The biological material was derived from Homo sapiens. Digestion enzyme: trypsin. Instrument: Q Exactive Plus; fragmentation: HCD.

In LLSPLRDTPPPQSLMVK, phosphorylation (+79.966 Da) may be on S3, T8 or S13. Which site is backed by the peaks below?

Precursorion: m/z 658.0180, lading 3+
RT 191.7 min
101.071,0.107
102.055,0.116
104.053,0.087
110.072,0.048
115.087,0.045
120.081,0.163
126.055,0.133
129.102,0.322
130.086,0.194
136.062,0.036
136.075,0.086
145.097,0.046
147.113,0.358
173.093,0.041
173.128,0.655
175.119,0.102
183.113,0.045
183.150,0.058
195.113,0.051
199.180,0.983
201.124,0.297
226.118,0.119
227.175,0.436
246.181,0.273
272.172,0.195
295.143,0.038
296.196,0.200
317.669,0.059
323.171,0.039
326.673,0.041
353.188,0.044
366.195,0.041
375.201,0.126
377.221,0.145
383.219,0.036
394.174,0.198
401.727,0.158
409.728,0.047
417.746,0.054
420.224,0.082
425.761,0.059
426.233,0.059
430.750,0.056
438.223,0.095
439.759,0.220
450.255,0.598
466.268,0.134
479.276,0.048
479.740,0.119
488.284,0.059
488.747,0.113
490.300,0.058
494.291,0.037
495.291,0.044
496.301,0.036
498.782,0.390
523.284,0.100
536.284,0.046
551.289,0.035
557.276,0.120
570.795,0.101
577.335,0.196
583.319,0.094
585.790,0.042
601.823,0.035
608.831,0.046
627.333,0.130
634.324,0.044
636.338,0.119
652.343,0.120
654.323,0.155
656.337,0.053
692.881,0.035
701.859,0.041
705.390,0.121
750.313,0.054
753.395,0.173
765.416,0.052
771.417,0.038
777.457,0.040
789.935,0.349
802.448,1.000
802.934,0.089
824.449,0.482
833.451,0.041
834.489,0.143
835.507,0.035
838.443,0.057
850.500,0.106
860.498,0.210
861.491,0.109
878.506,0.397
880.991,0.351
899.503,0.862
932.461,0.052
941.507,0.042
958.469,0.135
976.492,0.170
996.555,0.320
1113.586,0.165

S3 accounts for b3 at 394.174, b7^2 at 438.223 and y14^2 at 789.935, which T8 cannot do. The ions y8^2 at 450.255, y7 at 802.448 and y8 at 899.503 fit S3 and not S13. Site = S3; peptide = LLS[Phospho]PLRDTPPPQSLMVK.

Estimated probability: 99%
Fragment ions:
147.113	y1
246.181	y2
377.221	y3
490.300	y4
577.335	y5
705.390	y6
802.448	y7
401.727	y7^2
899.503	y8
450.255	y8^2
996.555	y9
498.782	y9^2
789.935	y14^2
227.175	b2
394.174	b3
438.223	b7^2
976.492	b8
488.747	b8^2
634.324	b11^2
129.102	y1-H2O
130.086	y1-NH3
824.449	y15-H3PO4^2
880.991	y16-H3PO4^2
296.196	b3-H3PO4
777.457	b7-H3PO4
878.506	b8-H3PO4
958.469	b8-H2O
439.759	b8-H3PO4^2
479.740	b8-H2O^2
488.284	b9-H3PO4^2
692.881	b13-H3PO4^2
199.180	a2
652.343	parent-NH3^3
173.128	SL-CO internal
183.113	SL-H2O internal
195.113	PP internal
201.124	SL internal
226.118	PQ internal
323.171	PPQ internal
420.224	PPPQ internal
426.233	PQSL internal
523.284	PPQSL internal
557.276	PQSLM internal
583.319	PLRDT internal
654.323	PPQSLM internal
101.071	Imm-Q
104.053	Imm-M